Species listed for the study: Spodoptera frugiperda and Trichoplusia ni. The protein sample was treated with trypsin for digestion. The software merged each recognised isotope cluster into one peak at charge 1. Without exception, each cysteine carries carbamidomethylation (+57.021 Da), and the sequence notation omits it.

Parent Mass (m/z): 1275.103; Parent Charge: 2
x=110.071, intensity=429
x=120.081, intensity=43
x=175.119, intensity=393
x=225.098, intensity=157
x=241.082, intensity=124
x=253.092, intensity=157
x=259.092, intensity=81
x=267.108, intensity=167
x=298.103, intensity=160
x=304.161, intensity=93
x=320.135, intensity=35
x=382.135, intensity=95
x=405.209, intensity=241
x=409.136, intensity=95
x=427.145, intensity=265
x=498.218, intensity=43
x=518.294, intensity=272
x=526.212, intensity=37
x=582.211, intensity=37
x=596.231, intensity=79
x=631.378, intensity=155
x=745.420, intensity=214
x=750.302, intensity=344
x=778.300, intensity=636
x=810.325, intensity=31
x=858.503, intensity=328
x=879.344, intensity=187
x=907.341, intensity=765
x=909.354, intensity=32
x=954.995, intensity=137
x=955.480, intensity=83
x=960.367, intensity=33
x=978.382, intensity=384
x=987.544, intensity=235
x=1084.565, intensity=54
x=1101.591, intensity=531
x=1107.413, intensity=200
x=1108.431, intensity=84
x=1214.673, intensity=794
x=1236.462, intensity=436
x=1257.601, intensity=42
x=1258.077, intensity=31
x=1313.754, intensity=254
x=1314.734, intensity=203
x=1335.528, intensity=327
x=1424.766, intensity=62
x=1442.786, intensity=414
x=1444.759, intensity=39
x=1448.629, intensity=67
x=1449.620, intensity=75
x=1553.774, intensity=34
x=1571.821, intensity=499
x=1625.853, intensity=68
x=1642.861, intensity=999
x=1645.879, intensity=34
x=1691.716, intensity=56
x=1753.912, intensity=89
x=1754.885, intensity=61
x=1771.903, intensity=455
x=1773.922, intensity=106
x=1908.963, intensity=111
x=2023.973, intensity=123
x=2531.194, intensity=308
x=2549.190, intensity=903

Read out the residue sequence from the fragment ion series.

For precursor m/z 1275.103 and charge 2+: neutral mass 2548.191 Da.

Starting from water plus a proton (19.018), the y series reads from the C-terminus:
y1 175.119: +156.101 = R
y2 304.161: +129.042 = E
y3 405.209: +101.048 = T
y4 518.294: +113.085 = L/I
y5 631.378: +113.084 = L/I
y6 745.420: +114.042 = N
y7 858.503: +113.083 = L/I
y8 987.544: +129.041 = E
y9 1101.591: +114.047 = N
y10 1214.673: +113.082 = L/I
y11 1313.754: +99.081 = V
y12 1442.786: +129.032 = E
y13 1571.821: +129.035 = E
y14 1642.861: +71.040 = A
y15 1771.903: +129.042 = E
y16 1908.963: +137.060 = H
y17 2023.973: +115.010 = D
Interval from the last y ion to the full peptide (MH+): 525.23 = an unassigned stretch

b ions read from the N-terminal end; the starting point is a proton (1.007):
b ion 298.103: +297.096 = a gap that fits C(+57.02) + H (order open)
b ion 427.145: +129.042 = E
b ion 526.212: +99.067 = V
b ion 778.300: +252.088 = a gap that fits D + H (order open)
b ion 907.341: +129.041 = E
b ion 978.382: +71.041 = A
b ion 1107.413: +129.031 = E
b ion 1236.462: +129.049 = E
b ion 1335.528: +99.066 = V
b ion 1448.629: +113.101 = L/I
b ion 1691.716: +243.087 = a gap that fits D + Q, or E + N, or G + W (order open)

These steps get as far as <gap 297.096>EVDHEAEEVLNELNLLTER, leaving the gaps open. Any L could be I.

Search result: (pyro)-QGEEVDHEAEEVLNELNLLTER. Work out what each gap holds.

- (pyro)-QGE: calculated 297.096, observed 297.096
Peptide mass: 2548.193 Da (calculated).

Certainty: near certain
Assigned peaks: 1642.861 y(14); 2549.190 parent; 1214.673 y(10); 907.341 b(8); 778.300 b(7); 1101.591 y(9); 1571.821 y(13); 1771.903 y(15); 1236.462 b(11); 110.071 immonium H; 1442.786 y(12); 175.119 y(1); 978.382 b(9); 750.302 a(7); 858.503 y(7); 1335.528 b(12); 518.294 y(4); 427.145 b(4); 1313.754 y(11); 405.209 y(3); 987.544 y(8); 745.420 y(6); 1107.413 b(10); 879.344 a(8); 267.108 int HE; 298.103 b(3); 253.092 int DH; 225.098 int DH-28; 631.378 y(5); 954.995 y(16)^2+; 241.082 int EE-18; 2023.973 y(17); 1908.963 y(16); 382.135 int DHE; 409.136 b(4)-18; 304.161 y(2); 1753.912 y(15)-18; 259.092 int EE; 1625.853 y(14)-17; 1448.629 b(13); 1424.766 y(12)-18; 1754.885 y(15)-17; 1691.716 b(15); 1084.565 y(9)-17; 498.218 a(5); 526.212 b(5); 960.367 b(9)-18